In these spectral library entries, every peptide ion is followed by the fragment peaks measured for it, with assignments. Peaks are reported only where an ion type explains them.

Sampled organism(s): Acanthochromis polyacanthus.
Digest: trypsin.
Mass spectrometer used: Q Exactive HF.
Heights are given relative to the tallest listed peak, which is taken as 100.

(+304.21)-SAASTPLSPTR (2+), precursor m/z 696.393
1) [392.243,100] (b1)
2) [1000.535,96] (y10)
3) [356.195,89] (y3-NH3)
4) [175.119,80] (y1)
5) [929.503,63] (y9)
6) [670.381,60] (y6)
7) [463.278,54] (b2)
8) [534.315,42] (b3)
9) [373.220,41] (y3)
10) [858.468,41] (y8)
11) [722.397,22] (b5)
12) [704.384,21] (b5-H2O)
13) [621.347,17] (b4)
14) [771.438,15] (y7)
15) [653.358,15] (y6-NH3)
16) [443.223,14] (y4-NH3)
17) [435.279,12] (a2)
How sure: confident, 99%